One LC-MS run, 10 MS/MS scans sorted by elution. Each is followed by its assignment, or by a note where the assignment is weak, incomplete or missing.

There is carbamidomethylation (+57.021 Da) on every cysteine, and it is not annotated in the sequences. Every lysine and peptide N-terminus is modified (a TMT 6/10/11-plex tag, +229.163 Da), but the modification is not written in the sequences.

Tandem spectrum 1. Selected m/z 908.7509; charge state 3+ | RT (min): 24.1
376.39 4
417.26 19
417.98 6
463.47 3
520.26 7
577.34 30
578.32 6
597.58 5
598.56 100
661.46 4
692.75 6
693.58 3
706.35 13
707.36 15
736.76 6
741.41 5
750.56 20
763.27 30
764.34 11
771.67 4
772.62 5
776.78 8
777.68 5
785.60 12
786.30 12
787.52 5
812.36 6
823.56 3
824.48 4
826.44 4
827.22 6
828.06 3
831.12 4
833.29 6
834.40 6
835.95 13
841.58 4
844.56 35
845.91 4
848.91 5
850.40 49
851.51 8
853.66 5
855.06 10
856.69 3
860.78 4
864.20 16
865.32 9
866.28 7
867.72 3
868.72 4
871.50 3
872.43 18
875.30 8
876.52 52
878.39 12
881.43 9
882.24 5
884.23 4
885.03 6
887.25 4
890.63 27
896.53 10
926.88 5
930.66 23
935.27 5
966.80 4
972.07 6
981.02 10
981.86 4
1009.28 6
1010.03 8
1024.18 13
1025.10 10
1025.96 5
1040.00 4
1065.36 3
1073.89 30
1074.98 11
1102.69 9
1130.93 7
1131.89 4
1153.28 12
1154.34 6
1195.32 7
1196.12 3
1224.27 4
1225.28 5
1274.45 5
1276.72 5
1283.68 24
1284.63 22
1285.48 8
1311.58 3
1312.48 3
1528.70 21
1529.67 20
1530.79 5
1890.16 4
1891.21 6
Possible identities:
1. MKDCSN(+0.98)GCSAECTGEGGSK as its M+1 isotope, probability 0.90
Molecular formula: C98[13C]12H182N27[15N]3O41S4
Assignments: y3 = 520.26; y5 = 706.35; y6 = 763.27; y7 = 864.20; y8 = 1024.18; y9 = 1153.28; y11 = 1311.58; y13 = 1528.70; b3 = 833.29; b3^2 = 417.26; b6 = 1195.32; b6^2 = 598.56; b9^2 = 750.56; b10^2 = 785.60; b11^2 = 850.40; b12^2 = 930.66; b13^2 = 981.02; b14^2 = 1009.28; b15^2 = 1073.89; b16^2 = 1102.69; b17^2 = 1130.93; b10-H2O^2 = 776.78; y4 or y9^2 = 577.34; y6 isotope = 764.34; y7 isotope = 865.32; y8 isotope = 1025.10; y9 isotope = 1154.34; y13 isotope = 1529.67

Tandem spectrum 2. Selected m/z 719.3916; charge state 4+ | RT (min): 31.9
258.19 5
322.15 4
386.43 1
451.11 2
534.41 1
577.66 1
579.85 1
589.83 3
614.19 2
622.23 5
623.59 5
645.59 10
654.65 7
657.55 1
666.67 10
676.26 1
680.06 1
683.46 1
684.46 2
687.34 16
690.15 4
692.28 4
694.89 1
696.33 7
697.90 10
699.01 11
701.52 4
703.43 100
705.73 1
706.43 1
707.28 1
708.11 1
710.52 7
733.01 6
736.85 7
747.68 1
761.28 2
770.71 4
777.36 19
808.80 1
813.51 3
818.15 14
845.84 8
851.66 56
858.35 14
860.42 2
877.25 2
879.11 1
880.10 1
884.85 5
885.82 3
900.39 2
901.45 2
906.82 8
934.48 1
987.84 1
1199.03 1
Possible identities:
1. KALEEETKNHEAQIQDM(+15.99)R as its M+1 isotope, probability 0.99
Molecular formula: C113[13C]12H208N31[15N]3O40S
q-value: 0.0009
Assignments: y2 = 322.15; y12^2 = 858.35; b11^3 = 666.67; b16^3 = 851.66; y7-NH3 = 860.42

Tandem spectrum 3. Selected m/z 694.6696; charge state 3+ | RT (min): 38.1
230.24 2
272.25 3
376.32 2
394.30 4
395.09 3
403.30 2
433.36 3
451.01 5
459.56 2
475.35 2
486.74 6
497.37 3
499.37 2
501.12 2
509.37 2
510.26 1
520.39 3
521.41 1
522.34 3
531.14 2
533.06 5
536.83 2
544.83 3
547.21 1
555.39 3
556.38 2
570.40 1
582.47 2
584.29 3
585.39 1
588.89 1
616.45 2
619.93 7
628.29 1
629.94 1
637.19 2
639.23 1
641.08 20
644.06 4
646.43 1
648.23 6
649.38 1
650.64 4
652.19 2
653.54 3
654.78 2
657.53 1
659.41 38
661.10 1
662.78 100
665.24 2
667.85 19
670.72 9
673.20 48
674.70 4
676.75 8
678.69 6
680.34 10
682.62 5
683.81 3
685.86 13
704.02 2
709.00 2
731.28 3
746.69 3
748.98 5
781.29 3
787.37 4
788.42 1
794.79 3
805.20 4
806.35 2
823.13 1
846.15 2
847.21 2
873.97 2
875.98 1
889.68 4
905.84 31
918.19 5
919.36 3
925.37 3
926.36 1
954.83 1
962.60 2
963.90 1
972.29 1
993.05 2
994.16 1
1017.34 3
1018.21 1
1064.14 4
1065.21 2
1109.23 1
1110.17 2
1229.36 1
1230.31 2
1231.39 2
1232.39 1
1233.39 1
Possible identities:
1. SASDNTLVAM(+15.99)DFSGHAGR as its M+1 isotope, probability 0.90
Molecular formula: C83[13C]4H138N25[15N]O31S
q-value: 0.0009
Assignments: y7 = 731.28; y8 = 846.15; y10 = 1064.14; b5 = 704.02; b6 = 805.20; b7 = 918.19; b8 = 1017.34; b9^2 = 544.83; b15^2 = 889.68; b16^2 = 925.37; y13-H2O^2 = 680.34; b6 isotope = 806.35; b7 isotope = 919.36; b8 isotope = 1018.21; y10 isotope = 1065.21

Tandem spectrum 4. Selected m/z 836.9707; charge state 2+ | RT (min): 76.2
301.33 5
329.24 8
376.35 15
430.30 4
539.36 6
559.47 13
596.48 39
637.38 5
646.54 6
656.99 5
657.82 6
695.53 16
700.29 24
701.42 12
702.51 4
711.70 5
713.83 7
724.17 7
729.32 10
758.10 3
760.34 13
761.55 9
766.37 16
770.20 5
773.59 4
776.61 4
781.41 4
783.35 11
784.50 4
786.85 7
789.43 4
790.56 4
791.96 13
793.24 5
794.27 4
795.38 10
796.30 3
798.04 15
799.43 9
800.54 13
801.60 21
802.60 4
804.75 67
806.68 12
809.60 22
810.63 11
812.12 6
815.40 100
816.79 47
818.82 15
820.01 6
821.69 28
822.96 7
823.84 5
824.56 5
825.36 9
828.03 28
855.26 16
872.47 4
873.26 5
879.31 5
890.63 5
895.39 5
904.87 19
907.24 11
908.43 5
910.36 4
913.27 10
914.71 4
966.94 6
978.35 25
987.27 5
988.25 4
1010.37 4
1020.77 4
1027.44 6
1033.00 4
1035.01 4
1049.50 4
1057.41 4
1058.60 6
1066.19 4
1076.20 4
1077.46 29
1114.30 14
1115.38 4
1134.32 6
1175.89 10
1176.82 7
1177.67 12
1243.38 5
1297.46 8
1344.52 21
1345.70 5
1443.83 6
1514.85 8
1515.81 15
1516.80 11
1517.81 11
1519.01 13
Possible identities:
1. VTQ(+0.98)SNFAVGYK, probability 0.98
Molecular formula: C71[13C]8H123N15[15N]2O22
Precursor mass error: +1.8 ppm
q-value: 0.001
Assignments: y1 = 376.35; y2 = 539.36; y3 = 596.48; y4 = 695.53; y5 = 766.37; y6 = 913.27; y7 = 1027.44; y8 = 1114.30; y10 = 1344.52; b1 = 329.24; b2 = 430.30; b3 = 559.47; b5 = 760.34; b6 = 907.24; b7 = 978.35; b8 = 1077.46; b10 = 1297.46; a8 = 1049.50; p-H2O^2 = 828.03; b6 isotope = 908.43; y8 isotope = 1115.38; y10 isotope = 1345.70

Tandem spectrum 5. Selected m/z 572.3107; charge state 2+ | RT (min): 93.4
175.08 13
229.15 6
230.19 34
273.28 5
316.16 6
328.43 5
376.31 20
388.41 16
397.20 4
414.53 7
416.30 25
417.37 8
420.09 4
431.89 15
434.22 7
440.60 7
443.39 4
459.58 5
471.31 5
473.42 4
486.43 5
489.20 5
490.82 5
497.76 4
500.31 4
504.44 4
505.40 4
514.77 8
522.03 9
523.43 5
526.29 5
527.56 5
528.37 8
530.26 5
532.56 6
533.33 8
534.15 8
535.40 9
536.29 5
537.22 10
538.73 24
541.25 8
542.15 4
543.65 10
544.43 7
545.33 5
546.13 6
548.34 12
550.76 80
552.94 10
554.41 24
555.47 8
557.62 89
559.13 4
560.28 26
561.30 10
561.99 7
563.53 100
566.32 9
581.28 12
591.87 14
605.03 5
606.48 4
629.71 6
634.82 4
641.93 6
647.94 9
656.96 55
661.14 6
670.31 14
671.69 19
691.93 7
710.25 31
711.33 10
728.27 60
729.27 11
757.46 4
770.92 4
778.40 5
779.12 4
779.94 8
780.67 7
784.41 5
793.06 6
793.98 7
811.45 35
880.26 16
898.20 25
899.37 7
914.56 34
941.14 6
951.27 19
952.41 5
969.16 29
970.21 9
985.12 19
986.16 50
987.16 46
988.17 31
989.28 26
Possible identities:
1. WFFTSAR, probability 0.99
Molecular formula: C53[13C]4H79N12[15N]O12
Precursor mass error: -0.6 ppm
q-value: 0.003
Assignments: y1 = 175.08; y4 = 434.22; y5 = 581.28; y6 = 728.27; b1 = 416.30; b3 = 710.25; b4 = 811.45; b5 = 898.20; y3-NH3 = 316.16; b5-H2O = 880.26; b6-H2O = 951.27; a2 = 535.40; p-H2O^2 = 563.53; b1 isotope = 417.37; b3 isotope = 711.33; y6 isotope = 729.27; b5 isotope = 899.37; b6-H2O isotope = 952.41

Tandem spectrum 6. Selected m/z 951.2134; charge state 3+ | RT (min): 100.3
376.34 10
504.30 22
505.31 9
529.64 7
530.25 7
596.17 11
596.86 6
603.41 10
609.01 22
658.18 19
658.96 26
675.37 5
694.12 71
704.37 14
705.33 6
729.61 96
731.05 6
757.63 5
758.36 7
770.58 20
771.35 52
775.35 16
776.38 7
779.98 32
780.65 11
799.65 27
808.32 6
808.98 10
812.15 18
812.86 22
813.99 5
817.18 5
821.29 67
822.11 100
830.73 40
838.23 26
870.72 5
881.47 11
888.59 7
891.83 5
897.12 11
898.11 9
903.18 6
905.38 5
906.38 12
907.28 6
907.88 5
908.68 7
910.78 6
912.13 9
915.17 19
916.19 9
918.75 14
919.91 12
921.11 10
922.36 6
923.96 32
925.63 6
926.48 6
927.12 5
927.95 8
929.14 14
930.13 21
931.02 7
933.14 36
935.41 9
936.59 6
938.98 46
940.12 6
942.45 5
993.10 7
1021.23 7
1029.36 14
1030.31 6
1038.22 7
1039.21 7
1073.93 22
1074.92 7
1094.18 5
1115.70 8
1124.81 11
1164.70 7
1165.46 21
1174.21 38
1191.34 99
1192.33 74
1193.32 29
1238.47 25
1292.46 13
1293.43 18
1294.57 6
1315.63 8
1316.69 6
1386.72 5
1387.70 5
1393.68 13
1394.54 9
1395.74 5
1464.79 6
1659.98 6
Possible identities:
1. KVASVDSAVAATTPTSMATVQK as its M+1 isotope, probability 0.99
Molecular formula: C115[13C]12H219N28[15N]3O39S
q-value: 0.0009
Assignments: y1 = 376.34; y2 = 504.30; y3 = 603.41; y4 = 704.37; y5 = 775.35; y6 = 906.38; y9 = 1191.34; y11 = 1393.68; y12 = 1464.79; y16^2 = 897.12; b3 = 757.63; b8^2 = 609.01; b9 = 1315.63; b10 = 1386.72; b10^2 = 694.12; b12^2 = 779.98; b13 = 1659.98; b13^2 = 830.73; b19^2 = 1124.81; b20^2 = 1174.21; b21^2 = 1238.47; y5-NH3 = 758.36; y14-H2O^2 = 808.98; b5-H2O = 925.63; b19-H2O^2 = 1115.70; b11^2 or a3 = 729.61; b18^2 or y20-H2O^2 = 1073.93; y2 isotope = 505.31; y4 isotope = 705.33; y5 isotope = 776.38; y6 isotope = 907.28; y9 isotope = 1192.33; b9 isotope = 1316.69; b10 isotope = 1387.70; y11 isotope = 1394.54

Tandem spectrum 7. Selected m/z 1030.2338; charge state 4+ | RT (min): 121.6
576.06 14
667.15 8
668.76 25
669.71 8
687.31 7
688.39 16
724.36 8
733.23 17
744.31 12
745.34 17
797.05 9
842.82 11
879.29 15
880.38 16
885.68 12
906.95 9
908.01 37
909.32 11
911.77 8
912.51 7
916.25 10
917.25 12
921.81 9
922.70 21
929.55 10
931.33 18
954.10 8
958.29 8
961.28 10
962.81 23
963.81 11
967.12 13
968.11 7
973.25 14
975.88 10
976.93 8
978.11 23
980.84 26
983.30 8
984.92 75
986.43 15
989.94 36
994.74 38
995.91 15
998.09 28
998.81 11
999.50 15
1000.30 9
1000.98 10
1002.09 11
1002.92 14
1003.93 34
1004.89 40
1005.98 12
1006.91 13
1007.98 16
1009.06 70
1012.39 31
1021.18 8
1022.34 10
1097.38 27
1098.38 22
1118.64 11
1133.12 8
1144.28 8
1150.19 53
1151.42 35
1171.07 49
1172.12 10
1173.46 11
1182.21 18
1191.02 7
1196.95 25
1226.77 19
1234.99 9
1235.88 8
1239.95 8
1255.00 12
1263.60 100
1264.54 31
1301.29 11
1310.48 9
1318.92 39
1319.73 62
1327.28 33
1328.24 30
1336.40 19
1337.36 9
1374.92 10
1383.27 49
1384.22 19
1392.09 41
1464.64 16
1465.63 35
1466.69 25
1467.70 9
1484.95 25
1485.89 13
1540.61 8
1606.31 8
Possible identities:
1. N(+0.98)QSQGYNQWQQGQFWGQKPWSQHYHQGYY, probability 0.60
2. NQSQ(+0.98)GYNQWQQGQFWGQKPWSQHYHQGYY, probability 0.15
3. NQ(+0.98)SQGYNQWQQGQFWGQKPWSQHYHQGYY, probability 0.10
4. NQSQGYN(+0.98)QWQQGQFWGQKPWSQHYHQGYY, probability 0.10
Assignments, taking the likeliest candidate: y5 = 667.15; y7 = 967.12; y9 = 1182.21; y11 = 1465.63; y12^2 = 911.77; y13^2 = 975.88; y14^2 = 1004.89; y15^2 = 1097.38; y16^2 = 1171.07; y17^2 = 1234.99; y18^2 = 1263.60; y20^2 = 1392.09; y21^3 = 989.94; b6 = 908.01; b7 = 1022.34; b8 = 1150.19; b9 = 1336.40; b14^2 = 962.81; y19^2 or b18^2 = 1327.28; y7 isotope = 968.11; b9 isotope = 1337.36; y11 isotope = 1466.69

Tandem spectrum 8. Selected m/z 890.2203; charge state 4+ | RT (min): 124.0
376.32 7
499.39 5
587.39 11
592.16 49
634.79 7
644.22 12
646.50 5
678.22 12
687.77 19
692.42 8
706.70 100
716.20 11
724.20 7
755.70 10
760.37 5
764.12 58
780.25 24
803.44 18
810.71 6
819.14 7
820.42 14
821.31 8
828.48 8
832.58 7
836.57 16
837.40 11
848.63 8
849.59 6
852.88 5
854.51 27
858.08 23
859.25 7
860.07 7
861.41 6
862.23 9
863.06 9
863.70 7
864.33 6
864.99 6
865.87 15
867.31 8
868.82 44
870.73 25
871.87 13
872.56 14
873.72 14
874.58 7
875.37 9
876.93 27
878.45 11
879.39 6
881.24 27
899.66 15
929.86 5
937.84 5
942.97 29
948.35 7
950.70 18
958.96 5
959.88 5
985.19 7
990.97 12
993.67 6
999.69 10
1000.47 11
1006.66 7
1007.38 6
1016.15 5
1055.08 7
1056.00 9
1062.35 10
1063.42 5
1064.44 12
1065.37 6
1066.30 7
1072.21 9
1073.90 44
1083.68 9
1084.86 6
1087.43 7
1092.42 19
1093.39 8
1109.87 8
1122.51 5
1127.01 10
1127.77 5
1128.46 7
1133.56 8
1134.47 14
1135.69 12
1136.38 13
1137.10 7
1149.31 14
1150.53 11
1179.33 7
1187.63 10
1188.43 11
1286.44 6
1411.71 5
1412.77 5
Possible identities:
1. IGVFNTSGGSHSGQNSGTLN(+0.98)GGDVINLRPNK as its M+1 isotope, probability 0.80
2. IGVFN(+0.98)TSGGSHSGQNSGTLNGGDVINLRPNK as its M+1 isotope, probability 0.05
Assignments, taking the likeliest candidate: y1 = 376.32; y3 = 587.39; y7 = 1083.68; y8^2 = 592.16; y11 = 1411.71; y11^2 = 706.70; y12^2 = 764.12; y13^2 = 820.42; y16^2 = 942.97; y17^2 = 1000.47; y20^2 = 1136.38; b3 = 499.39; b4 = 646.50; b5 = 760.37; b6 = 861.41; b13^2 = 716.20; b19^2 = 1016.15; b20^2 = 1073.90; b23^2 = 1188.43; b18-H2O^2 = 950.70; y15^2 or y25^3 = 899.66; b28^3 or y17-H2O^2 = 990.97; y18^2 or b20-H2O^2 = 1064.44; y7 isotope = 1084.86

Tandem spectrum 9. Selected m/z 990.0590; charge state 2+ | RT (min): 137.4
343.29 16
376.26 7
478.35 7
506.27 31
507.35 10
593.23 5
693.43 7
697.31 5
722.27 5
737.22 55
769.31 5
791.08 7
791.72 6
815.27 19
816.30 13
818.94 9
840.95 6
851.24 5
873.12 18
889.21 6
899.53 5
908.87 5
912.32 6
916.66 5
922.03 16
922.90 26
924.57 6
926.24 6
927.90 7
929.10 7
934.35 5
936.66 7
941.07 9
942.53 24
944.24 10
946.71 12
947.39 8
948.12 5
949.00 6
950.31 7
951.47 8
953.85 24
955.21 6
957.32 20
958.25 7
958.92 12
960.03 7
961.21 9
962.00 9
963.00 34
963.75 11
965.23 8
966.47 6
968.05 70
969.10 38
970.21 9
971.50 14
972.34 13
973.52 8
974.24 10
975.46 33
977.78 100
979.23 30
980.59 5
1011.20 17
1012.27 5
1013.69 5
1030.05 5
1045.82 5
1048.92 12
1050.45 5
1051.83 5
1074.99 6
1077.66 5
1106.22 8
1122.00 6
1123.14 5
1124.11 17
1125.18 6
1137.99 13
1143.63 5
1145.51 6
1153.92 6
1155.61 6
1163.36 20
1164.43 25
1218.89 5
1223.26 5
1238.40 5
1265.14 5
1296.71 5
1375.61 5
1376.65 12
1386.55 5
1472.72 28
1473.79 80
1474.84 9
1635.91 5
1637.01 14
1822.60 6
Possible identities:
1. LYPPDNAPLAFSSK as its M+1 isotope, probability 0.55
Assignments: y1 = 376.26; y4 = 697.31; y9 = 1163.36; y11 = 1375.61; y12 = 1472.72; y12^2 = 737.22; y13 = 1635.91; b1 = 343.29; b2 = 506.27; b5 = 815.27; y9-H2O = 1145.51; b6-NH3 = 912.32; a2 = 478.35; p-H2O^2 = 980.59; b2 isotope = 507.35

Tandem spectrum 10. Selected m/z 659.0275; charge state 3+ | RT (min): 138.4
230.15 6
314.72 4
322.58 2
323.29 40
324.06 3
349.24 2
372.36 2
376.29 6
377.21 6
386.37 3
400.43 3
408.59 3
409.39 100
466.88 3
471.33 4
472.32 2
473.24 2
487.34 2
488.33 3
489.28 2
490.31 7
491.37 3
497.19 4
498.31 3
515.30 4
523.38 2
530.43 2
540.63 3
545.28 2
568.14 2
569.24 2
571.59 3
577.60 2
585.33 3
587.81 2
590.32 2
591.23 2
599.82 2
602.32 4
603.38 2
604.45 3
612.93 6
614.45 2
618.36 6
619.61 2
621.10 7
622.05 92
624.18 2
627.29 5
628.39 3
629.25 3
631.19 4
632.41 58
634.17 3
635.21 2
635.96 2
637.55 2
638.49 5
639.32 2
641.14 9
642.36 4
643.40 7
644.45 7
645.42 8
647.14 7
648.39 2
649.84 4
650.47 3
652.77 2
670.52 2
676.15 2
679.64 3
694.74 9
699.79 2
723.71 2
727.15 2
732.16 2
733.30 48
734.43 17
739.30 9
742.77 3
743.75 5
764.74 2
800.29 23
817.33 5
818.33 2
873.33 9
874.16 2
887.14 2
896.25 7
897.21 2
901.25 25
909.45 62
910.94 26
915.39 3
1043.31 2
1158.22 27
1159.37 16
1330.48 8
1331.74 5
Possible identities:
1. FLQDYFDGN(+0.98)LKR, probability 0.98
Molecular formula: C86[13C]8H141N19[15N]2O25
Precursor mass error: -0.5 ppm
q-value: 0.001
Assignments: y3 = 645.42; y3^2 = 323.29; y5 = 817.33; y5^2 = 409.39; y6^2 = 466.88; y8^2 = 622.05; b2 = 490.31; b3 = 618.36; b4 = 733.30; b5 = 896.25; b7 = 1158.22; b9 = 1330.48; b11^2 = 901.25; y11^2 or y5-NH3 = 800.29; b4 isotope = 734.43; y5 isotope = 818.33; b5 isotope = 897.21; b7 isotope = 1159.37

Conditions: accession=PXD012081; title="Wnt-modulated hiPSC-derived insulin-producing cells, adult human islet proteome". Sample organism: Homo sapiens. The sample: run type: fraction series; material: hiPSC-derived pancreatic endocrine cells and adult pancreatic islets (mixed in TMT pool); extract: basic pH reversed-phase peptide fraction. Proteins were proteolysed with trypsin. Mass spectrometer: Orbitrap Fusion. Fragmentation method: CID. The fragment scans are low resolution (about ±0.5 m/z).